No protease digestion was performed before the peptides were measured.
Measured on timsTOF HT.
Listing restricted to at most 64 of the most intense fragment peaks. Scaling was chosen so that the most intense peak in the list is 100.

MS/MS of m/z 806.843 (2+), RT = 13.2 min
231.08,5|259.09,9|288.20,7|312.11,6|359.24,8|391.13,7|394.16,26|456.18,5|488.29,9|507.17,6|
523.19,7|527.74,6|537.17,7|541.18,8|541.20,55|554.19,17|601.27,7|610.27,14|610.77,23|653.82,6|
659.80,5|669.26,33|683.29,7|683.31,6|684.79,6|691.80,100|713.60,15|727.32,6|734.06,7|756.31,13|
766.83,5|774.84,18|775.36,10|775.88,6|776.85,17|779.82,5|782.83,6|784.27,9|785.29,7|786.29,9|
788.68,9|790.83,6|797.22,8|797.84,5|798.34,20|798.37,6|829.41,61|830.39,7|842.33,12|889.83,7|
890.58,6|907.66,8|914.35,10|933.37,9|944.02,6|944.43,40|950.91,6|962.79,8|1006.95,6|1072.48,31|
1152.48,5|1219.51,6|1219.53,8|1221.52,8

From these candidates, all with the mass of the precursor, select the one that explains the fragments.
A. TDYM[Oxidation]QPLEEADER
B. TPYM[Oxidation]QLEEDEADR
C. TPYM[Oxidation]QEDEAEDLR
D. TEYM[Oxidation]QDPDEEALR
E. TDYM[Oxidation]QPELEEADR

Result: D, TEYM[Oxidation]QDPDEEALR. Matched b and y ions stand at 1 for A, 1 for B, 2 for C, 14 for D and 1 for E.

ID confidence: near certain, 99%
Fragment matches:
288.20,y2
359.24,y3
391.13,internal M[Oxidation]QD
394.16,b3
488.29,y4
523.19,b4-H2O
527.74,y9-H2O++
541.20,b4
554.19,internal YM[Oxidation]QD
601.27,y10-H2O++
610.27,y10++
659.80,y11-CH4SO++
669.26,b5
683.29,y11-NH3++
691.80,y11++
756.31,y12++
774.84,precursor-CH4SO++
784.27,b6
797.84,precursor-H2O++
798.34,precursor-NH3++
829.41,y7
944.43,y8
1072.48,y9
1219.53,y10